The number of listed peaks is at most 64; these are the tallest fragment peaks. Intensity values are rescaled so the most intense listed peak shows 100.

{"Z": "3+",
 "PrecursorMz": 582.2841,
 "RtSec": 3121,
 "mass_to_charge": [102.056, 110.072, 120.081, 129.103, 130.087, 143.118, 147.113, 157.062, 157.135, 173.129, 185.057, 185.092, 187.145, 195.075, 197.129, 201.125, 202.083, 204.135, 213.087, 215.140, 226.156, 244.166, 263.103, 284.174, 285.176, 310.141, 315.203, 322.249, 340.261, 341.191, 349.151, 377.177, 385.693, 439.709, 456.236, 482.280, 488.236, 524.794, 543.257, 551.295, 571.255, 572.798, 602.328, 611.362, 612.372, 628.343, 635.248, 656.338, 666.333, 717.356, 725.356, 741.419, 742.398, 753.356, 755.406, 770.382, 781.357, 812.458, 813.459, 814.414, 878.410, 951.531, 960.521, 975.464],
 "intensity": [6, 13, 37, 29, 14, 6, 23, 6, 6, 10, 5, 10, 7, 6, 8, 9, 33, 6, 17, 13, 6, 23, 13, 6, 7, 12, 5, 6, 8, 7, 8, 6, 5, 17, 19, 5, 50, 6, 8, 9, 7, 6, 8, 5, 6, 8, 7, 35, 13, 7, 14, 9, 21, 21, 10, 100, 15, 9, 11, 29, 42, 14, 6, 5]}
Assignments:
147.113	y1
244.166	y2
315.203	y3
666.333	y6
781.357	y7
878.410	y8
439.709	y8²⁺
975.464	y9
488.236	y9²⁺
656.338	b6
770.382	b7
385.693	b7²⁺
129.103	y1-H2O
130.087	y1-NH3
226.156	y2-H2O
602.328	y6-CH4SO
717.356	y7-CH4SO
814.414	y8-CH4SO
456.236	y9-CH4SO²⁺
753.356	b7-NH3
377.177	b7-NH3²⁺
157.135	a2
628.343	a6
185.092	int(PD-CO)
213.087	int(PD)
310.141	int(PPD)
635.248	int(PDGFM(+15.99)A)
102.056	immonium E
120.081	immonium F
First choice: LAREGENPPDGFM(+15.99)APK (prob. 0.99)
Modifications: oxidation on M13; Chemical formula: C75H117N21O25S; Theoretical neutral mass: 1743.8250 Da; Precursor mass error: +3.1 ppm; Explained intensity: 64%; Bond coverage: 8 of 15; From protein: Bifunctional 3'-phosphoadenosine 5'-phosphosulfate synthase 2 (PAPSS2, O95340); Protein positions: 584-599; Organism: Homo sapiens; Neutral mass: 1743.830 Da

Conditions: Sample species: Homo sapiens. Sample details: method: Q Exactive, LC-MS/MS. Enzymatic digestion was performed using trypsin. MS2 fragmentation method: HCD.